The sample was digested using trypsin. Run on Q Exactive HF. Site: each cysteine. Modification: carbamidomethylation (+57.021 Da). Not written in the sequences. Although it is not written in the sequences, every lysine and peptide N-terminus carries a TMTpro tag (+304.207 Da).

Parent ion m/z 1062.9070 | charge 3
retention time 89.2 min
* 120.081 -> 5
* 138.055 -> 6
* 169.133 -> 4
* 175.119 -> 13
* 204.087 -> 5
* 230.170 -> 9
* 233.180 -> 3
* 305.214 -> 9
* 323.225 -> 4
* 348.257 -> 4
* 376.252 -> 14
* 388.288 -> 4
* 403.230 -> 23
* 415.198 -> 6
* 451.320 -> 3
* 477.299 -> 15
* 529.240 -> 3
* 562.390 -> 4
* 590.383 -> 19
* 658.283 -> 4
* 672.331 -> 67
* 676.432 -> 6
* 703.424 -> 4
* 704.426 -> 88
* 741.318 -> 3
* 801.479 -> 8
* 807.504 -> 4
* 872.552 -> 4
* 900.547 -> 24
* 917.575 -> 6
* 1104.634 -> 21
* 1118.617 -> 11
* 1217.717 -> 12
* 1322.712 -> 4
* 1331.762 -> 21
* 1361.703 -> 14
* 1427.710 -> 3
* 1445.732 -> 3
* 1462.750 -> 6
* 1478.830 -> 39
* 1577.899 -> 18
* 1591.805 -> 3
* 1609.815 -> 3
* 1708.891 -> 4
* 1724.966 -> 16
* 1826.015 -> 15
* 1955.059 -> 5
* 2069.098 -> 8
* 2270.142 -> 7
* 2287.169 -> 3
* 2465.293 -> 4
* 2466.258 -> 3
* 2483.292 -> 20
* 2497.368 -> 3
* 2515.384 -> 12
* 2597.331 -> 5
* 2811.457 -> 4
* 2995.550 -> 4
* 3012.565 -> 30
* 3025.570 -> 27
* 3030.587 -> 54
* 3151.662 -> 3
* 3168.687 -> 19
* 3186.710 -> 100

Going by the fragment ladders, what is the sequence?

Neutral mass 3185.699 Da (precursor m/z 1062.9070, 3+).

Reading the y ions from the C-terminus, with water plus a proton (19.018) as the start:
y1 175.119: +156.101 = R
y3 403.230: +228.111 = perhaps D + L/I, or E + V, or M + P (order unknown)
y ion 672.331: +269.101 = a gap that this step does not resolve
y ion 1104.634: +432.303 = K(+304.21)
y ion 1217.717: +113.083 = L/I
y ion 1331.762: +114.045 = N
y ion 1478.830: +147.068 = F
y ion 1577.899: +99.069 = V
y ion 1724.966: +147.067 = F
y ion 1826.015: +101.049 = T
y ion 1955.059: +129.044 = E
y ion 2069.098: +114.039 = N
y ion 2287.169: +218.071 = perhaps A + M(+15.99), or M + S (order unknown)
y ion 2483.292: +196.123 = perhaps P + V (order unknown)
y ion 2597.331: +114.039 = N
y ion 2811.457: +214.126 = perhaps L/I + T (order unknown)
What is left from the last y ion to MH+: 375.25 = A with the terminal +304.21

Starting from a proton (1.007), the b series reads from the N-terminus:
b1 376.252: +375.245 = A with the terminal +304.21
b2 477.299: +101.047 = T
b3 590.383: +113.084 = L/I
b4 704.426: +114.043 = N
b5 801.479: +97.053 = P
b6 900.547: +99.068 = V
b ion 1118.617: +218.070 = perhaps A + M(+15.99), or M + S (order unknown)
b ion 1361.703: +243.086 = perhaps D + Q, or E + N, or G + W (order unknown)
b ion 1462.750: +101.047 = T
b ion 1609.815: +147.065 = F
b ion 1708.891: +99.076 = V
b ion 2515.384: +806.493 = a gap that this step does not resolve

Putting the steps together: ATLNPV<218.070>NETFVFNLK<269.101><228.111>R. This is not a full sequence. Leu and Ile weigh the same, so both are written L.

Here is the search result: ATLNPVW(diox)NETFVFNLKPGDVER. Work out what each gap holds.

218.070: W(diox), 218.069 by calculation
269.101: PGD, 269.101 by calculation
228.111: VE, 228.111 by calculation
The whole peptide comes to 3185.701 Da, against 3185.699 measured.

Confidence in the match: fairly confident
Annotated peaks: 3186.710 (p) | 704.426 (b4) | 672.331 (y6) | 1478.830 (y10) | 900.547 (b6) | 403.230 (y3) | 1331.762 (y9) | 1104.634 (y7) | 2483.292 (y18) | 590.383 (b3) | 1577.899 (y11) | 1724.966 (y12) | 1826.015 (y13) | 477.299 (b2) | 1361.703 (b9) | 376.252 (b1) | 175.119 (y1) | 2515.384 (b16) | 1217.717 (y8) | 1118.617 (b7) | 305.214 (intact tag) | 801.479 (b5) | 2069.098 (y15) | 2270.142 (y16-NH3) | 1462.750 (b10) | 415.198 (int(PVW(diox))) | 676.432 (a4) | 2597.331 (y19) | 120.081 (imm F) | 1955.059 (y14) | 2811.457 (y21) | 658.283 (int(PVW(diox)NE)) | 348.257 (a1) | 562.390 (a3) | 872.552 (a6) | 807.504 (int(FNLK)) | 1708.891 (b12) | 2995.550 (b21-NH3) | 2465.293 (y18-H2O) | 529.240 (int(NPVW(diox))) | 2287.169 (y16) | 1445.732 (b10-NH3) | 1591.805 (b11-H2O) | 1609.815 (b11) | 2466.258 (y18-NH3) | 2497.368 (b16-H2O)